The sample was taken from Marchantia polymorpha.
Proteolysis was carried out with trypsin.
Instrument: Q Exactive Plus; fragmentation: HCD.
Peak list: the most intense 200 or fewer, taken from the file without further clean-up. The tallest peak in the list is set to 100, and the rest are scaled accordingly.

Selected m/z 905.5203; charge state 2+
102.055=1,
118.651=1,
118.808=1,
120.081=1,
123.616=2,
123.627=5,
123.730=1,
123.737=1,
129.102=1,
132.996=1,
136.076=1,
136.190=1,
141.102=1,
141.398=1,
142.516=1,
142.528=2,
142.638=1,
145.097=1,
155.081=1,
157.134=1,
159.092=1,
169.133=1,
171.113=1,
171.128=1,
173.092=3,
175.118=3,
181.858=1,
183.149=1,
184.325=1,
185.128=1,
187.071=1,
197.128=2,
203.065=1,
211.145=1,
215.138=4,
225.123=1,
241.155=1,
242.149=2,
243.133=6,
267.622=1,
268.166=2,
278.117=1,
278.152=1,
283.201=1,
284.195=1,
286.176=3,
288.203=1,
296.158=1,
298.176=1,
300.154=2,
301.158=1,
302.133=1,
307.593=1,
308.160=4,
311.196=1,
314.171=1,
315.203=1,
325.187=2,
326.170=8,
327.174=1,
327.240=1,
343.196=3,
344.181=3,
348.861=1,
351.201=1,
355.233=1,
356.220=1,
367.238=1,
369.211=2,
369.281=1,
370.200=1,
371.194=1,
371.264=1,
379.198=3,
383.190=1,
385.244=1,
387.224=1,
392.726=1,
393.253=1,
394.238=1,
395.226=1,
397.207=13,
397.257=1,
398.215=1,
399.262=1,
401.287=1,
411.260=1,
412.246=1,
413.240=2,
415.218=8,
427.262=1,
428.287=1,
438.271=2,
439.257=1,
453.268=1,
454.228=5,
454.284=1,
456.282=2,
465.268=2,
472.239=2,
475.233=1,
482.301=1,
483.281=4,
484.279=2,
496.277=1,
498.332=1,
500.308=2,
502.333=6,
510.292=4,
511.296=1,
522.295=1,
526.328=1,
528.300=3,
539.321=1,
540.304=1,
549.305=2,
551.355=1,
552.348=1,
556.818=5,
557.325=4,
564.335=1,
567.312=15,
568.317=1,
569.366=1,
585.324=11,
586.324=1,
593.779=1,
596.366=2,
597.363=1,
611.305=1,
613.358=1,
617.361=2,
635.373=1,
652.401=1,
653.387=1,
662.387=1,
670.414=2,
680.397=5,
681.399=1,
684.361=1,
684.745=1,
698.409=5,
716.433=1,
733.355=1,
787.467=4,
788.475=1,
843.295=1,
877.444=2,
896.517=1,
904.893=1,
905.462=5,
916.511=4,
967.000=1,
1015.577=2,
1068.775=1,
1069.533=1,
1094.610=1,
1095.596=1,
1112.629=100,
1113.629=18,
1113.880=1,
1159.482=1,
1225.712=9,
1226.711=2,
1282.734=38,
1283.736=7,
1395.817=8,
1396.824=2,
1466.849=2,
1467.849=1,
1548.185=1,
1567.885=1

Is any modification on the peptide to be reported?
The answer is no.

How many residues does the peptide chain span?
Length: 17 residues.

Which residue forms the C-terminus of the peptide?
Arginine, written R.

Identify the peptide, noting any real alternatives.
ELTALGLPVEAVDTILR
Est. probability: 99%

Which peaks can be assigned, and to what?
102.055: a1; 145.097: int TA-CO; 155.081: int TA-H2O; 157.134: int AL-CO; 169.133: int PV-CO; 171.113: int LG; 173.092: int TA; 175.118: y1; 183.149: int LP-CO; 185.128: int AL; 197.128: int PV; 211.145: int LP; 215.138: a2; 225.123: b2-H2O; 242.149: int ALG; 243.133: b2; 268.166: int GLP; 284.195: int LGL; 286.176: int LTA; 288.203: y2; 300.154: int VEA; 301.158: int VEA iso1; 326.170: b3-H2O; 327.174: b3-H2O iso1; 343.196: int TALG; 344.181: b3; 355.233: int ALGL; 387.224: a4; 397.207: b4-H2O; 399.262: int LTAL; 401.287: y3; 415.218: b4; 439.257: int LPVE; 496.277: int PVEAV; 500.308: a5; 502.333: y4; 510.292: b5-H2O; 511.296: b5-H2O iso1; 528.300: b5; 556.818: y10++; 557.325: a6; 567.312: b6-H2O; 568.317: b6-H2O iso1; 585.324: b6; 586.324: b6 iso1; 611.305: int PVEAVD; 613.358: y11++; 617.361: y5; 670.414: a7; 680.397: b7-H2O; 681.399: b7-H2O iso1; 698.409: b7; 716.433: y6; 787.467: y7; 788.475: y7 iso1; 896.517: precursor-H2O++; 916.511: y8; 1015.577: y9; 1094.610: b11; 1095.596: y10-NH3; 1112.629: y10; 1113.629: y10 iso1; 1225.712: y11; 1226.711: y11 iso1; 1282.734: y12; 1283.736: y12 iso1; 1395.817: y13; 1396.824: y13 iso1; 1466.849: y14; 1467.849: y14 iso1

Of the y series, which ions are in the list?
y1, y2, y3, y4, y5, y6, y7, y8, y9, y10, y11, y12, y13 and y14.

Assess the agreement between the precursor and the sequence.
Calc. m/z 905.5197, error +0.7 ppm.